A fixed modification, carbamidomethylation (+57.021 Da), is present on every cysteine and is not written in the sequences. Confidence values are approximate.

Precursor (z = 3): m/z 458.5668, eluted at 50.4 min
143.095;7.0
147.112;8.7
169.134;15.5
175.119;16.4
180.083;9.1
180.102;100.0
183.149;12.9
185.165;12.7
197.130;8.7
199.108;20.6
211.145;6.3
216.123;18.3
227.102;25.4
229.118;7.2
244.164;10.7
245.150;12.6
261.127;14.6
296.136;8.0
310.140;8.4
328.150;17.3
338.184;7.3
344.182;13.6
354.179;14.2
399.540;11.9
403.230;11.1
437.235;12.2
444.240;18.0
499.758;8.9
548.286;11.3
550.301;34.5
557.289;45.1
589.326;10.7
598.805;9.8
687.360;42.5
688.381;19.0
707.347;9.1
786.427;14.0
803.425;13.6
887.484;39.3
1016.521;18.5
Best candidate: IM(ox)PETVHFVER (0.99)
Modified residues: oxidation on M2
Elemental formula: C61H96N16O18S
Error: -1.7 ppm
Explained intensity: 56%
Backbone bonds with an ion: 8 of 10
From protein: glutathione transferase (RvY_00525-1, A0A1D1UH36)
Protein's organism: Ramazzottius varieornatus
Order not shown by the fragments: I1-M2, V9-E10
Assignments: y1 at 175.12, b2-CH4SO at 197.13, internal PE-CO at 199.11, internal PE at 227.10, internal VE at 229.12, b2 at 261.13, internal PET-H2O at 310.14, internal PET at 328.15, internal TVH at 338.18, y5++ at 344.18, y3 at 403.23, precursor-CH4SO+++ at 437.24, y7++ at 444.24, y8-H2O++ at 499.76, y9-H2O++ at 548.29, y4 at 550.30, y9++ at 557.29, y5 at 687.36, y6 at 786.43, y7 at 887.48, y8 at 1016.52

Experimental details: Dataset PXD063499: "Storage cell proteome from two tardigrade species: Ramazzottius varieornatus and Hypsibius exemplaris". Species listed for the study: Ramazzottius varieornatus and Hypsibius exemplaris. The sample: material: storage cells; treatment: starved 48 h. The proteins underwent trypsin digestion. Run on Orbitrap Exploris 480, fragmented with HCD.